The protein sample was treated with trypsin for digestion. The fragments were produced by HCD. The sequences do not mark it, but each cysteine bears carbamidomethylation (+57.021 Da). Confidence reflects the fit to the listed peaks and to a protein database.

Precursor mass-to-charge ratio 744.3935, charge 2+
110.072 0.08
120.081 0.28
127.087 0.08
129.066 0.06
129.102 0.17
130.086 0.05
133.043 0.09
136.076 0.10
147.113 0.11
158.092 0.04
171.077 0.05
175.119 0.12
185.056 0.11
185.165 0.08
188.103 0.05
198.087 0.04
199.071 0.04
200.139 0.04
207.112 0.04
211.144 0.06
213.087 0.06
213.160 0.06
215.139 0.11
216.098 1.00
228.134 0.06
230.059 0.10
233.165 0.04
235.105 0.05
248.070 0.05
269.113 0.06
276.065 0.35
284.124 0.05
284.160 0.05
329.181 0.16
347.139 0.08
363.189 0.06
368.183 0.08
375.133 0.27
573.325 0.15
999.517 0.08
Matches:
1. CDVIVINTPLTDK (prob. 0.90)
Mods: only the fixed ones | Formula: C64H110N16O22S | Monoisotopic mass: 1486.7701 Da | Cleavages seen: 5 of 12 | Observed mass: 1486.772 Da
Fragment assignments:
y1 +K: 147.113
y3 +TD: 363.189
y5 +PL: 573.325
b2 +CD: 276.065
b3 +V: 375.133
y1-H2O: 129.102
y1-NH3: 130.086
a1: 133.043
a2: 248.070
a3: 347.139
int. INT: 329.181